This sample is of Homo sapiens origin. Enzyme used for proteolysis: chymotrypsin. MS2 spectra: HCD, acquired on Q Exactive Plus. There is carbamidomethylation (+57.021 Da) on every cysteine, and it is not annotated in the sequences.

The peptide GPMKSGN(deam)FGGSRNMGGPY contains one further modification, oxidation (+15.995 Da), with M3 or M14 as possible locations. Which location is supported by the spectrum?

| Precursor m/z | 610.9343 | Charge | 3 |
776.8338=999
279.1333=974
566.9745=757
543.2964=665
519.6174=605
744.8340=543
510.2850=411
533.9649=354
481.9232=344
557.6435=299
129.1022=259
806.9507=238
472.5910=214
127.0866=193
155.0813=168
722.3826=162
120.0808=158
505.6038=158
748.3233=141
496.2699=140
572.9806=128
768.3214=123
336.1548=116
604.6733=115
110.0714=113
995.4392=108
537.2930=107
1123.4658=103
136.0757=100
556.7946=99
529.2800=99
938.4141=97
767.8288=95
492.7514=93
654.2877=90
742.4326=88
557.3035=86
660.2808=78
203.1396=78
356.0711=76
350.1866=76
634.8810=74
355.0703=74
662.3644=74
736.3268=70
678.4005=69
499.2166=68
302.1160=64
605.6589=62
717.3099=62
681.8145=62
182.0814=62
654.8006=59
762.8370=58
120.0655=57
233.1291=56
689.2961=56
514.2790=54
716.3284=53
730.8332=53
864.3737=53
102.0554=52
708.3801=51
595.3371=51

Checked against b13²⁺ at 654.2877, y9 at 938.4141 and y10 at 995.4392: M3 fits, no fit for M14. With the modification at M3, the peptide reads GPM(ox)KSGN(deam)FGGSRNMGGPY.

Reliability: 95%
Ions assigned:
ion	m/z
immonium F	120.0808
a2	127.0866
immonium Y	136.0757
b2	155.0813
y1	182.0814
y2	279.1333
b3	302.1160
y3	336.1548
b13²⁺	654.2877
b7	689.2961
b15²⁺	748.3233
b16-H2O²⁺	767.8288
b16-NH3²⁺	768.3214
b16²⁺	776.8338
y8-NH3	864.3737
y9	938.4141
y10	995.4392